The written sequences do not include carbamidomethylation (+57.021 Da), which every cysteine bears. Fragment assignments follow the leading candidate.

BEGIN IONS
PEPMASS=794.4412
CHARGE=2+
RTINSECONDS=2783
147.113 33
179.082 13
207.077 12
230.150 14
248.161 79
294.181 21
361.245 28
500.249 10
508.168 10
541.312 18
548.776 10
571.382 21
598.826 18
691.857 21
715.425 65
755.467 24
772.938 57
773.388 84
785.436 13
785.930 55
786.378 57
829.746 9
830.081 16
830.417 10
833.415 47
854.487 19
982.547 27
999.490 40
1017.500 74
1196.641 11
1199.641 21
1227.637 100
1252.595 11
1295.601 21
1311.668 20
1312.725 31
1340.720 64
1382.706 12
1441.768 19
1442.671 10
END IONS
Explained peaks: 147.113 is y_1 +K | 248.161 is y_2 +T | 361.245 is y_3 +I | 571.382 is y_5 +PL | 755.467 is y_7 +PS | 715.425 is y_12(2+) | 833.415 is b_6 | 1017.500 is b_8 +PS | 1227.637 is b_10 +PL | 1340.720 is b_11 +I | 1441.768 is b_12 +T | 230.150 is y_2-H2O | 999.490 is b_8-H2O | 500.249 is b_8-H2O(2+) | 548.776 is b_9-H2O(2+) | 1199.641 is a_10 | 1312.725 is a_11 | 785.436 is parent-H2O(2+) | 785.930 is parent-NH3(2+)
Peptide matches:
  [Carbamyl]-DYLRELPSPLITK | 75%
Measured neutral mass: 1586.868 Da

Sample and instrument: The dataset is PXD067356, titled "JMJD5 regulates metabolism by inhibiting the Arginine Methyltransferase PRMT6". The study's record names Homo sapiens and Mus musculus. The sample: genotype: JMJD5 catalytically dead mutant. The enzyme used for digestion was trypsin. Instrument = Orbitrap Fusion Lumos; fragmentation = HCD.